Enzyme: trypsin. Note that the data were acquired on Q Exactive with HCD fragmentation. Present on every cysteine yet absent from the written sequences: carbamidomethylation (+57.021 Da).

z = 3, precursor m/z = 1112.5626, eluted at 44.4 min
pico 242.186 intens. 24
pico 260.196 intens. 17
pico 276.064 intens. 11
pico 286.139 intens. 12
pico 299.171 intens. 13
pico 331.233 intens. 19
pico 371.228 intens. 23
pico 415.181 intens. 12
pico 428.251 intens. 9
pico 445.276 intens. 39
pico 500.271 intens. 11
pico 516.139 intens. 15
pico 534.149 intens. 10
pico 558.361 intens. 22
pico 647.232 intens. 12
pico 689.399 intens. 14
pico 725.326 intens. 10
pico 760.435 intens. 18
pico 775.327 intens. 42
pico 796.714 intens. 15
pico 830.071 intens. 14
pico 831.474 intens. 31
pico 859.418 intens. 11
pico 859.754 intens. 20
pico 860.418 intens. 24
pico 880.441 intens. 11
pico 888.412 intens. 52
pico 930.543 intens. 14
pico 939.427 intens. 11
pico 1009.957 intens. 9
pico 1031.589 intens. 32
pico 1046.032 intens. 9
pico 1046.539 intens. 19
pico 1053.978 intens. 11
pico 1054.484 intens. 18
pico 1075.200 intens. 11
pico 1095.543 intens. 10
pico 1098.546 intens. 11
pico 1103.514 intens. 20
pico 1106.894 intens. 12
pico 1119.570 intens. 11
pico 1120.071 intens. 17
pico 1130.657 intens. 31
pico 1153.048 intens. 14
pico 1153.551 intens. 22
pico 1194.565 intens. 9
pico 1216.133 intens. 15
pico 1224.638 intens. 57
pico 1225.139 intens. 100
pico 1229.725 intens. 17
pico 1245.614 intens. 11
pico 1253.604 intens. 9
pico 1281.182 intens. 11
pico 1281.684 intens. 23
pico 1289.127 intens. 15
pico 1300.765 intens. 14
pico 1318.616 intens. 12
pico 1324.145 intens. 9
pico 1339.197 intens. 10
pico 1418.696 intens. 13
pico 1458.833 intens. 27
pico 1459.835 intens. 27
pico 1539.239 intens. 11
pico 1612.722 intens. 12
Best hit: LKEECDIPIFHDDQHGTAVVTVAAMINALK (99%)
Elemental formula: C146H235N39O46S2
Calculated monoisotopic mass: 3334.6690 Da
Error: -0.9 ppm
Share of listed intensity explained: 83%
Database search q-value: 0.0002
Taxon: Acetivibrio thermocellus
Labelled peaks: y23++ isotope = 1225.139 | y23++ = 1224.638 | b7 = 888.412 | b6 = 775.327 | y4 = 445.276 | y10 = 1031.589 | y11 = 1130.657 | y8 = 831.474 | y15 isotope = 1459.835 | y15 = 1458.833 | a7 = 860.418 | b2 = 242.186 | b3 = 371.228 | y24++ isotope = 1281.684 | b20++ isotope = 1153.551 | y5 = 558.361 | b19++ = 1103.514 | y3 = 331.233 | y20++ isotope = 1046.539 | y7 = 760.435 | b18++ isotope = 1054.484 | y12 = 1229.725 | y2 = 260.196 | y21++ isotope = 1120.071 | y23-NH3++ = 1216.133 | y6 = 689.399 | y13 = 1300.765 | y9 = 930.543 | b20++ = 1153.048 | int(INA) = 299.171 | y26++ = 1418.696 | b13 = 1612.722 | precursor-NH3+++ = 1106.894 | int(CD) = 276.064 | b15++ = 939.427 | y28-NH3++ = 1539.239 | y21++ = 1119.570 | y24++ = 1281.182 | b18++ = 1053.978 | b9 = 1098.546 | b4 = 500.271 | b10 = 1245.614 | int(PIFHDD) = 725.326 | int(EECD) = 534.149 | y4-NH3 = 428.251 | b24++ = 1324.145 | y20++ = 1046.032 | b21-H2O++ = 1194.565